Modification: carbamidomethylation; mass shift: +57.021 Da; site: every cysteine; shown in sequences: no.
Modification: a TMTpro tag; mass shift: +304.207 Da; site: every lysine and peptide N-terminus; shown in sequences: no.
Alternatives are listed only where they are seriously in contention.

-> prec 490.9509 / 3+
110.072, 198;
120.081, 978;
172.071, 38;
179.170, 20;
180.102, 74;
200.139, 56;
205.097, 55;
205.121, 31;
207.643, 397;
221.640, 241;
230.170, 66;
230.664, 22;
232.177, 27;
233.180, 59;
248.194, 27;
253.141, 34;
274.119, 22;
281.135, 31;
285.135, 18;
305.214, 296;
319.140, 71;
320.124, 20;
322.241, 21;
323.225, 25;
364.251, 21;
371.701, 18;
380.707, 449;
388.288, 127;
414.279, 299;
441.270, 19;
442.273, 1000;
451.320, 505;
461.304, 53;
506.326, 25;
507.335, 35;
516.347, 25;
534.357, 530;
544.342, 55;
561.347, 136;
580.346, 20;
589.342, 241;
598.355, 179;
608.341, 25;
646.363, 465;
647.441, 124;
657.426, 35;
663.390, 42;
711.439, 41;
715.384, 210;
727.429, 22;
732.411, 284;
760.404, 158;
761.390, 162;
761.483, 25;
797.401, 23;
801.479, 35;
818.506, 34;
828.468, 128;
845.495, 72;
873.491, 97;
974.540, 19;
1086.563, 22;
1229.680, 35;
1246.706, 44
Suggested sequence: HFGNLM(+15.99)K
Confidence in the match: firm
Molecular formula: C54[13C]14H109N13[15N]4O16S | Calculated mass: 1469.8310 Da | Precursor error: -0.1 ppm | Backbone bonds with an ion: 6 of 6 | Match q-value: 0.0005 | From protein: Cytochrome b-c1 complex subunit 8 (LOC103061502, A0A9F2NQI5) | Species: Python bivittatus
Peaks accounted for:
110.072, 198 <immonium H>;
120.081, 978 <immonium F>;
172.071, 38 <int(GN)>;
179.170, 20 <n/a>;
180.102, 74 <n/a>;
200.139, 56 <n/a>;
205.097, 55 <int(FG)>;
205.121, 31 <n/a>;
207.643, 397 <n/a>;
221.640, 241 <b1²⁺>;
230.170, 66 <n/a>;
230.664, 22 <n/a>;
232.177, 27 <n/a>;
233.180, 59 <n/a>;
248.194, 27 <n/a>;
253.141, 34 <n/a>;
274.119, 22 <n/a>;
281.135, 31 <n/a>;
285.135, 18 <n/a>;
305.214, 296 <cleaved tag>;
319.140, 71 <int(FGN)>;
320.124, 20 <n/a>;
322.241, 21 <n/a>;
323.225, 25 <n/a>;
364.251, 21 <n/a>;
371.701, 18 <b4-H2O²⁺>;
380.707, 449 <b4²⁺>;
388.288, 127 <n/a>;
414.279, 299 <a1>;
441.270, 19 <n/a>;
442.273, 1000 <b1>;
451.320, 505 <y1>;
461.304, 53 <n/a>;
506.326, 25 <n/a>;
507.335, 35 <n/a>;
516.347, 25 <n/a>;
534.357, 530 <y2-CH4SO>;
544.342, 55 <n/a>;
561.347, 136 <a2>;
580.346, 20 <y2-H2O>;
589.342, 241 <b2>;
598.355, 179 <y2>;
608.341, 25 <n/a>;
646.363, 465 <b3>;
647.441, 124 <y3-CH4SO>;
657.426, 35 <n/a>;
663.390, 42 <n/a>;
711.439, 41 <y3>;
715.384, 210 <n/a>;
727.429, 22 <n/a>;
732.411, 284 <a4>;
760.404, 158 <b4>;
761.390, 162 <n/a>;
761.483, 25 <y4-CH4SO>;
797.401, 23 <n/a>;
801.479, 35 <n/a>;
818.506, 34 <y5-CH4SO>;
828.468, 128 <n/a>;
845.495, 72 <a5>;
873.491, 97 <b5>;
974.540, 19 <n/a>;
1086.563, 22 <n/a>;
1229.680, 35 <n/a>;
1246.706, 44 <n/a>

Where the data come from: The sample was taken from Python bivittatus. Conditions of this sample: material: heart ventricle tissue; mixed: pooled feeding timepoints (TMT multiplex). The sample was digested using trypsin. Run on Q Exactive HF-X. These are deconvoluted peaks, so an ion of higher charge, the precursor included, can appear at its 1+ m/z.